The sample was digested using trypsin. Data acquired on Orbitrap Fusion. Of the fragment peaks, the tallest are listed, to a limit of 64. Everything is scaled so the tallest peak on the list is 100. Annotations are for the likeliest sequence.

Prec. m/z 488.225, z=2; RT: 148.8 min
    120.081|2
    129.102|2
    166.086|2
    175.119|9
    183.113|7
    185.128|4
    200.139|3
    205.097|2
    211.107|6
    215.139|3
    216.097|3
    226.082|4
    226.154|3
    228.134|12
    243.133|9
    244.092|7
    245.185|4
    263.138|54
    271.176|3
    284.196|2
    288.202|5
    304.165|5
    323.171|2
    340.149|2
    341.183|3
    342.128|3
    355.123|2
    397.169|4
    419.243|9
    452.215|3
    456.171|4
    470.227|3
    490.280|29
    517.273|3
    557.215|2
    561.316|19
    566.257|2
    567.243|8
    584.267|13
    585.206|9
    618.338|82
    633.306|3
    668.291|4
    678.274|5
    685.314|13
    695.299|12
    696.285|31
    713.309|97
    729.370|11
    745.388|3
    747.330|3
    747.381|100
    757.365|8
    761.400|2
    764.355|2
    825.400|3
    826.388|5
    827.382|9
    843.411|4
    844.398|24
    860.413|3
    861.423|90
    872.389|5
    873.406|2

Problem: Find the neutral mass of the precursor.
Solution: 974.435 Da, from (m/z − 1.00728) × 2.

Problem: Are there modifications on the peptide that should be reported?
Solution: No modifications to list.

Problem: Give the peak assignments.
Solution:
b6: 713.31
y2: 263.14
b6-NH3: 696.29
a6: 685.31
b5: 584.27
b6-H2O: 695.30
b5-NH3: 567.24
b7-NH3++: 397.17
int(PDEN): 456.17
b4: 470.23
b2: 226.15
int(PDE): 342.13
b3: 341.18
b4-H2O: 452.22
b5-H2O: 566.26
b3-H2O: 323.17
y1: 166.09
immonium F: 120.08

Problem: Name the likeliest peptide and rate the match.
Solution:
#1 KPDENEPF	confident, 99%

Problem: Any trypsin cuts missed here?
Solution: None.